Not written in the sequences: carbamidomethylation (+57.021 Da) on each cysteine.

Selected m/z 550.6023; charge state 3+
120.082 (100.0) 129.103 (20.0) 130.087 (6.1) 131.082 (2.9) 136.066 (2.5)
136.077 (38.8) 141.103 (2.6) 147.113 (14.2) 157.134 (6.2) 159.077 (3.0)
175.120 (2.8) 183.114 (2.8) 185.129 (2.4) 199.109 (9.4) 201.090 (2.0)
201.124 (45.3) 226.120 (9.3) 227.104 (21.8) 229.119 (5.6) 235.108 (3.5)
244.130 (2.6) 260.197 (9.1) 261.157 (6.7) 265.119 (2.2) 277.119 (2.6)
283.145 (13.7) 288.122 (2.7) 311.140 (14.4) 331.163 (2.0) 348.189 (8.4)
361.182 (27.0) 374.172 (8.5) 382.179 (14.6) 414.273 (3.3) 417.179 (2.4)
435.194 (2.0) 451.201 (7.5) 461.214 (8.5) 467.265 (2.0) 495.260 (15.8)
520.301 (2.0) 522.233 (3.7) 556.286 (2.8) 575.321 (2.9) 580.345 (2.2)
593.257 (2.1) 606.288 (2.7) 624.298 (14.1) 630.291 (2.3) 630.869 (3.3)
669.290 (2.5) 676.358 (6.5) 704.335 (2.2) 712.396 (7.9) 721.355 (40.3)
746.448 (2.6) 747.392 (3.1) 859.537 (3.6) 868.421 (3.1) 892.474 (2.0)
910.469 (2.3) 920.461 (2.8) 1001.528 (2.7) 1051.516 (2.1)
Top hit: FYAISAEFPEFSNK
P(correct): 0.99
Not ruled out: nothing close
Modifications: none; Calculated mass: 1648.7773 Da; Matched intensity: 79%; Backbone bonds with an ion: 9 of 13; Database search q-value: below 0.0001; Residues the ladder does not order: F1-Y2, S5-E7, E10-F11
Fragment ions:
m/z 147.113: y1
m/z 261.157: y2
m/z 131.082: y2^2
m/z 348.189: y3
m/z 624.298: y5
m/z 721.355: y6
m/z 361.182: y6^2
m/z 868.421: y7
m/z 311.140: b2
m/z 382.179: b3
m/z 495.260: b4
m/z 129.103: y1-H2O
m/z 130.087: y1-NH3
m/z 244.130: y2-NH3
m/z 331.163: y3-NH3
m/z 606.288: y5-H2O
m/z 704.335: y6-NH3
m/z 283.145: a2
m/z 467.265: a4
m/z 157.134: AI-CO internal
m/z 159.077: SA internal
m/z 183.114: IS-H2O internal
m/z 185.129: AI internal
m/z 199.109: PE-CO internal
m/z 201.124: IS internal
m/z 227.104: PE internal
m/z 235.108: YA internal
m/z 277.119: EF internal
m/z 288.122: SAE internal
m/z 374.172: EFP internal
m/z 120.082: immonium F
m/z 136.077: immonium Y

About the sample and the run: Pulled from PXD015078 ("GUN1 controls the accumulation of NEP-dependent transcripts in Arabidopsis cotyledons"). The sample was prepared from Arabidopsis thaliana. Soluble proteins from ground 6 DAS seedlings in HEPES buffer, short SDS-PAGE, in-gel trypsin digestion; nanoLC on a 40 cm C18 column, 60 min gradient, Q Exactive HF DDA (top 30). Sample details: strain: Col-0; genotype: wild type; material: seedlings (cotyledons); treatment: lincomycin; time: 6 days after sowing; extract: soluble protein fraction. The sample was digested using trypsin.